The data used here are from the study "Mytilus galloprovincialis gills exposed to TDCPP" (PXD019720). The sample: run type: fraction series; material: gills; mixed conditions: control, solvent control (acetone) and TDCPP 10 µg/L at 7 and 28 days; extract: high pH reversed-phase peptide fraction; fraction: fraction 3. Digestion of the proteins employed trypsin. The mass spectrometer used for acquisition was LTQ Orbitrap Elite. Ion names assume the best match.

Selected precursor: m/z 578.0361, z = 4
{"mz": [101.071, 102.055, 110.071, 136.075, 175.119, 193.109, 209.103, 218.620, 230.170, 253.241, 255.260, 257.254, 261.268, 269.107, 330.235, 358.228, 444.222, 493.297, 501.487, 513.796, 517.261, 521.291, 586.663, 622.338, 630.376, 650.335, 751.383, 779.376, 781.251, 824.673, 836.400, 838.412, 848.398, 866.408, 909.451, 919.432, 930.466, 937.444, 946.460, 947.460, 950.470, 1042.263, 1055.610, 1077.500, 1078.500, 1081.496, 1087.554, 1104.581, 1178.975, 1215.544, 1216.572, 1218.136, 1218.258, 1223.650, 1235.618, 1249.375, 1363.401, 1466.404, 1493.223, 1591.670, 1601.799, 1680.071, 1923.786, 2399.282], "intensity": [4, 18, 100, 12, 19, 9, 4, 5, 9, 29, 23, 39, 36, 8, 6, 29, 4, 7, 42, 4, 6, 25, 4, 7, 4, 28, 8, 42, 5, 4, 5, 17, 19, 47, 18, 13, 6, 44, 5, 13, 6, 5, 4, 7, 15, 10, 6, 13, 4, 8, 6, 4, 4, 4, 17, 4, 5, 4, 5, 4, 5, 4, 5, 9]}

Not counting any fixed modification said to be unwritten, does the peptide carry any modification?
Yes, the peptide bears a TMT 6/10/11-plex tag on the N-terminus and a TMT 6/10/11-plex tag on K13.

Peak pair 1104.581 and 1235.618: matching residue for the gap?
With a residue mass of 131.040, methionine (M) matches the gap of 131.037.

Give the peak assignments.
  110.071 imm(H)
  866.408 b5
  937.444 b6
  779.376 b4
  358.228 b1
  650.335 b3
  521.291 b2
  848.398 b5-H2O
  175.119 y1
  909.451 a6
  102.055 imm(E)
  1235.618 y8
  838.412 a5
  1104.581 y7
  919.432 b6-H2O
  136.075 imm(Y)
  230.170 cleaved tag
  751.383 a4
  269.107 HM internal
  622.338 a3
  493.297 a2
  1087.554 y7-NH3
  330.235 a1
  630.376 y3-NH3
  209.103 AH internal
  101.071 imm(Q)

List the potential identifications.
[+229.1629]-QYEESAHMAQEEK[+229.1629]DR
How sure: 99%